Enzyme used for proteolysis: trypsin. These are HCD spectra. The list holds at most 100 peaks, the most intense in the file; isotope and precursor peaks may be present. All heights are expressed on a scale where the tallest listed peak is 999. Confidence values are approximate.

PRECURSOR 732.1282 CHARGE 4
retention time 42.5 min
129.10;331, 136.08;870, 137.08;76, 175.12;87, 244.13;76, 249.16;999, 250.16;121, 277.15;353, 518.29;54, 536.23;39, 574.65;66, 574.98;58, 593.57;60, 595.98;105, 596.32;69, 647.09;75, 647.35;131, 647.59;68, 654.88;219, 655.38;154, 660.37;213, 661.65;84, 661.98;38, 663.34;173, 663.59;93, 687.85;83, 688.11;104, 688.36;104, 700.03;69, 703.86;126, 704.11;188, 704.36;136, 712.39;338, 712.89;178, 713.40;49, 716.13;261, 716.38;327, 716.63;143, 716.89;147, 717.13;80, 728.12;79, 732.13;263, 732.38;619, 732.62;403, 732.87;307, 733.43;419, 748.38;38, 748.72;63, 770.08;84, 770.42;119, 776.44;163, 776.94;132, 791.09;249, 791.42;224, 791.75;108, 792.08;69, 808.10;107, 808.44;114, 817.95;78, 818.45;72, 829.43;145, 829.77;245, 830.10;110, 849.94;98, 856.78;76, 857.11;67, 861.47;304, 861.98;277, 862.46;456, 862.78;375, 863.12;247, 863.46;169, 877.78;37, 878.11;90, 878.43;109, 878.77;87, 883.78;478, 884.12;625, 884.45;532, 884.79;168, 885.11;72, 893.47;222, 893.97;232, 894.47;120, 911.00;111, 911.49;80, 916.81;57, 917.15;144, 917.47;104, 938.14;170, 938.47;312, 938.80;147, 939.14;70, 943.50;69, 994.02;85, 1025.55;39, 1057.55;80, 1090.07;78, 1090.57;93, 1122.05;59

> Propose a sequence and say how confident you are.
LYYDKEQTVSM[+15.9949]KDNVRPLQQLGQR
How sure: 0.99
Alternatives: nothing close

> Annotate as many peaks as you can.
imm Y (136.08), imm Y iso1 (137.08), y1+ (175.12), internal-DK (244.13), a2+ (249.16), a2+ iso1 (250.16), b2+ (277.15), internal-YDKE (536.23), y15+++ (595.98), y15+++ iso1 (596.32), y11++ (654.88), y11++ iso1 (655.38), y23++++ (703.86), y23++++ iso1 (704.11), y23++++ iso2 (704.36), y12++ (712.39), y12++ iso1 (712.89), y12++ iso2 (713.40), precursor-CH4SO++++ (716.13), precursor-CH4SO++++ iso1 (716.38), precursor-CH4SO++++ iso2 (716.63), precursor-CH4SO++++ iso3 (716.89), y19+++ (748.38), y19+++ iso1 (748.72), y13++ (776.44), y13++ iso1 (776.94), y20+++ (791.09), y20+++ iso1 (791.42), y14-CH4SO++ (817.95), y14-CH4SO++ iso1 (818.45), y21+++ (829.43), y21+++ iso1 (829.77), y21+++ iso2 (830.10), y14++ (849.94), y15-CH4SO++ (861.47), y15-CH4SO++ iso1 (861.98), y22+++ (883.78), y22+++ iso1 (884.12), y22+++ iso2 (884.45), y22+++ iso3 (884.79), y15++ (893.47), y15++ iso1 (893.97), y15++ iso2 (894.47), y23+++ (938.14), y23+++ iso1 (938.47), y18++ (1057.55)